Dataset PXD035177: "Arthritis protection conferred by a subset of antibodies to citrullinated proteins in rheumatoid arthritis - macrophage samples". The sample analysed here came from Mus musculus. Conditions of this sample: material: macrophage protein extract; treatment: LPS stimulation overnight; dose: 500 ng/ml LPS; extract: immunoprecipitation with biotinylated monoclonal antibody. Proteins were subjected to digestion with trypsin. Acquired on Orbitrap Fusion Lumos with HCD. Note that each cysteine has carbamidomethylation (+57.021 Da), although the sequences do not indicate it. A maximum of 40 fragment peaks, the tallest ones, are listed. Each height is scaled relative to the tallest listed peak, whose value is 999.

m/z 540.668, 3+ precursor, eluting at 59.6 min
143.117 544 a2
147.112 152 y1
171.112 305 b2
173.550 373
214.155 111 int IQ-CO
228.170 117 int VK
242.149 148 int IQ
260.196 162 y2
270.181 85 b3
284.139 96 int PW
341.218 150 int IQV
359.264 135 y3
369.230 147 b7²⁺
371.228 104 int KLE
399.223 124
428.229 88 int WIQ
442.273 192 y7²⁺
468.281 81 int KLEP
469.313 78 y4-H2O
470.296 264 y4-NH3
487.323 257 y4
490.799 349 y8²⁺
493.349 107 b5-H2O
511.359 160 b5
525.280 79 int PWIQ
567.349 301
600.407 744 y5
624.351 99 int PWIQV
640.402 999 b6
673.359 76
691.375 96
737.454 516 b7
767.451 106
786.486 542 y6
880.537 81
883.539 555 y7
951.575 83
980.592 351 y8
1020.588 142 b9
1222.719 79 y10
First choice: AVVKLEPPWIQVLK - 99%
Mods: none
Formula: C79H130N18O18
Monoisotopic mass: 1618.9810 Da
Cleavages seen: 12 of 13
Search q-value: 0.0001
Neutral mass: 1618.982 Da